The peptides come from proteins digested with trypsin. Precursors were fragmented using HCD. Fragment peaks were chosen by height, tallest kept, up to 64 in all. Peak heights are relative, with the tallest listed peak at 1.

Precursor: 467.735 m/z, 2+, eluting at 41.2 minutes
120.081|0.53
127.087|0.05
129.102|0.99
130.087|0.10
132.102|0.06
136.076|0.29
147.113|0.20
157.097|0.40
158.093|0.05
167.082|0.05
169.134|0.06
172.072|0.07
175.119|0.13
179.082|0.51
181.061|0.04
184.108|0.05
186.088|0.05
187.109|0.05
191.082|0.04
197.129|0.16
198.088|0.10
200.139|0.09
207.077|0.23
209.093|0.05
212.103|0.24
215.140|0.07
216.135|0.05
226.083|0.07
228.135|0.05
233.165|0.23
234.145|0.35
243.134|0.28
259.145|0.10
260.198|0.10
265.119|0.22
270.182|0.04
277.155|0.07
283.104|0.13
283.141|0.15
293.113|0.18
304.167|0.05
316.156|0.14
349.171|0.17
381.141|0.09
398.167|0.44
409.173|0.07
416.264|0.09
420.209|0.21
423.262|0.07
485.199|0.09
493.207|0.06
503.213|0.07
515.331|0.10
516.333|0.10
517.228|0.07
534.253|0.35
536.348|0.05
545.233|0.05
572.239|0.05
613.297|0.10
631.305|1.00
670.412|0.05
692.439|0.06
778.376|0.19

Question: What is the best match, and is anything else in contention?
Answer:
  [+43.0058]-LFPNADSK	99%

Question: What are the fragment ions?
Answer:
| m/z | ion |
|---|---|
| 120.08 | imm. F |
| 129.10 | a1 |
| 130.09 | y1-17 |
| 147.11 | y1 |
| 157.10 | b1 |
| 158.09 | NA-28 internal |
| 184.11 | PN-28 internal |
| 186.09 | NA internal |
| 212.10 | PN internal |
| 216.14 | y2-18 |
| 234.15 | y2 |
| 283.14 | PNA internal |
| 304.17 | b2 |
| 316.16 | y6(2+) |
| 349.17 | y3 |
| 398.17 | PNAD internal |
| 420.21 | y4 |
| 485.20 | PNADS internal |
| 517.23 | y5-17 |
| 534.25 | y5 |
| 613.30 | y6-18 |
| 631.31 | y6 |
| 778.38 | y7 |

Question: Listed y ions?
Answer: y1, y2, y3, y4, y5, y6 and y7.

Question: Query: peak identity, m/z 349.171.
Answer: m/z 349.171 is y3: the last 3 residues (DSK), charge 1+.

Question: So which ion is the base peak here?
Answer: m/z: 631.305 | Ion: y6 | Description: the last 6 residues (PNADSK), charge 1+

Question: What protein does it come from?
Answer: Mitogen-activated protein kinase 1 (MAPK1, P28482), residues 278 to 285.